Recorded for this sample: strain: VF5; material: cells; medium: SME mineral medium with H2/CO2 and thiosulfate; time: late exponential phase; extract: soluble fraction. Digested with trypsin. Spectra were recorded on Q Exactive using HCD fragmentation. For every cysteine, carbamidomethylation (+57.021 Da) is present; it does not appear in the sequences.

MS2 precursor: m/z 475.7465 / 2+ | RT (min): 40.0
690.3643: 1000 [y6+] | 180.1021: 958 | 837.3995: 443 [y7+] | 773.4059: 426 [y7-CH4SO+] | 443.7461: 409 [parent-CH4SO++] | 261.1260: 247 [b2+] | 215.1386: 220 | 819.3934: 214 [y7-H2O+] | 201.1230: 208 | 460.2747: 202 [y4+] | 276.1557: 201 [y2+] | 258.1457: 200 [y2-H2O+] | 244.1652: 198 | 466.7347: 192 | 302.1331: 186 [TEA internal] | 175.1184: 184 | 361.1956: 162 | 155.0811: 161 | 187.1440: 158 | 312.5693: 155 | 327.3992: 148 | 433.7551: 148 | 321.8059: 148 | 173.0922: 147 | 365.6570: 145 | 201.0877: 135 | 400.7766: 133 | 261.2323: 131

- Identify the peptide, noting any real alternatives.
  IM[Oxidation]TEALEK
Estimated confidence: 0.99
Close rivals: none

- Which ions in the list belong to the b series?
  b2.

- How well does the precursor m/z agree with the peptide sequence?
  The error is -0.6 ppm, given a calculated m/z of 475.7468.

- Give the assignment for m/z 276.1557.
  m/z 276.1557 = y2+; the last 2 residues (EK), charge 1+.